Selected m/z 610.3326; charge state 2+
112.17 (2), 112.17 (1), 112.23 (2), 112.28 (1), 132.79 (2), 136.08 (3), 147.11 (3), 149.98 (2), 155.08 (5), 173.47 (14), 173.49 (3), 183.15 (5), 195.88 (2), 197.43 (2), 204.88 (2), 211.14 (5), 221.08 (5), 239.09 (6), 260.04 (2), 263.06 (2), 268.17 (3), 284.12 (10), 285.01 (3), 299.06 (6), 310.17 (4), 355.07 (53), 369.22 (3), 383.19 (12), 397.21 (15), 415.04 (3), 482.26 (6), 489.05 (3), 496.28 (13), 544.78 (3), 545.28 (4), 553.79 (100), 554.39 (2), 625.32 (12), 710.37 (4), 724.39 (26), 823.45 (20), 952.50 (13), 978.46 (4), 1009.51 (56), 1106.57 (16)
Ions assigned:
mz,ion
147.11,y1 +K
310.17,y2 +Y
625.32,y5 +EVS
952.50,y8 +EVV
1009.51,y9 +G
1106.57,y10 +P
553.79,y10++
211.14,b2 +LP
268.17,b3 +G
397.21,b4 +E
496.28,b5 +V
724.39,b7 +VE
823.45,b8 +V
544.78,y10-H2O++
545.28,y10-NH3++
183.15,a2
155.08,int. PG
284.12,int. PGE
383.19,int. PGEV
482.26,int. PGEVV
136.08,immonium Y
Possible peptides:
1. LPGEVVEVSYK (confidence 99%)
PTMs: none
Elemental formula: C56H90N12O18
Calculated monoisotopic mass: 1218.6496 Da
Precursor error: +0.9 ppm
Explained intensity: 72%
Protein: adenine phosphoribosyltransferase (apt1, B6JZ35)
Position in protein: 91-101

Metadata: Species of origin: Schizosaccharomyces japonicus. The study asks which proteins stably or transiently associate with the nuclear poly(A)-binding protein Pab2 in fission yeast Schizosaccharomyces japonicus, as part of work on Pab2's role in centromeric heterochromatin. Biotinylated proteins from a strain expressing Pab2-TurboID were compared with those from the untagged parental strain. Recorded for this sample: material: vegetative cells; genotype: Pab2-TurboID fusion; treatment: bait: Pab2-TurboID proximity labeling; extract: streptavidin enrichment of biotinylated proteins. The proteins had been digested by trypsin. How were the spectra acquired? On Orbitrap Fusion, using HCD.